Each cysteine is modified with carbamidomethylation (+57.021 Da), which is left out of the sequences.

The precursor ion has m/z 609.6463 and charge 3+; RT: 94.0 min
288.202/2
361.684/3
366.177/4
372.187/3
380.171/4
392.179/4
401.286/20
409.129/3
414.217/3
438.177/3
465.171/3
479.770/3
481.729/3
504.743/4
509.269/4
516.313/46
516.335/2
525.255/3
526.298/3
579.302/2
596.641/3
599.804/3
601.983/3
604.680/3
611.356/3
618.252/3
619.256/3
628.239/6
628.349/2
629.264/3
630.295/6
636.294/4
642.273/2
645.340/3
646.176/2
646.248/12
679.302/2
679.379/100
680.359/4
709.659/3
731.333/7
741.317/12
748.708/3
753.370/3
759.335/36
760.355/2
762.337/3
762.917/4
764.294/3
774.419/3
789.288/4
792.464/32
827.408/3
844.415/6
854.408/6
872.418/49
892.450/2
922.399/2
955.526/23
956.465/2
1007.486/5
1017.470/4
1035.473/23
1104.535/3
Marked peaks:
679.379: y5
872.418: b7
516.313: y4
759.335: b6
792.464: y6
1035.473: b8
955.526: y7
401.286: y3
646.248: b5
741.317: b6-H2O
731.333: a6
628.239: b5-H2O
854.408: b7-H2O
1007.486: a8
1017.470: b8-H2O
392.179: internal IYD
380.171: b6 2+
465.171: b4-H2O
618.252: a5
414.217: internal HYL
526.298: y8-NH3 2+
288.202: y2
ID: EDTHYLLYIYDLLR 99%
Monoisotopic mass: 1825.9251 Da; Precursor mass error: -4.4 ppm; Share of listed intensity explained: 76%; Cleavages seen: 8 of 13; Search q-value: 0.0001; Neutral mass: 1825.917 Da; Stretches of unproven order: E1-Y5, L13-R14

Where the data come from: The biological source of the sample is Adineta vaga. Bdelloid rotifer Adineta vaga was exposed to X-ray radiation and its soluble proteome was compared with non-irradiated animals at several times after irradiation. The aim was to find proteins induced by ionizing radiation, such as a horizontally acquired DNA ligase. Soluble protein extraction by Dounce lysis, dialysis, FASP tryptic digestion, nanoUHPLC (C18 25 cm) on timsTOF Pro (Bruker) nanoLC-MS/MS. Digestion: trypsin. The instrument was timsTOF Pro.